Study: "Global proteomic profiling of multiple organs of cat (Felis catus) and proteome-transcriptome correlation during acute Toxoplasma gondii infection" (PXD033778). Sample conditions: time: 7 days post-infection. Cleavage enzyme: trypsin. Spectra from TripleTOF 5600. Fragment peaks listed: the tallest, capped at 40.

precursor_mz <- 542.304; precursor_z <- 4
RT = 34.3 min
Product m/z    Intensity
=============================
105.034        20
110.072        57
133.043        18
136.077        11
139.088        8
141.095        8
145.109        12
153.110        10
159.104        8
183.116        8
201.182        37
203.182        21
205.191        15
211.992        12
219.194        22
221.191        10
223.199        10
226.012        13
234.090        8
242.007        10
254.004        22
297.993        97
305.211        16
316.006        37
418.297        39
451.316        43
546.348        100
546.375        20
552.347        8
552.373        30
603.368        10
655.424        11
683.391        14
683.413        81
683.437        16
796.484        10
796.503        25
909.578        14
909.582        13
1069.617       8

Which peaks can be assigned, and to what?
  451.32 y1
  552.37 y2
  418.30 b1
  546.35 b2
  683.41 b3
  796.50 b4
  909.58 b5
  1069.62 b6
  655.42 a3
  110.07 immonium H
  133.04 immonium C(cam)
  305.21 intact tag

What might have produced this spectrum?
  (itraq8)-IQHILC(cam)TGNLC(cam)TK(itraq8) - 99%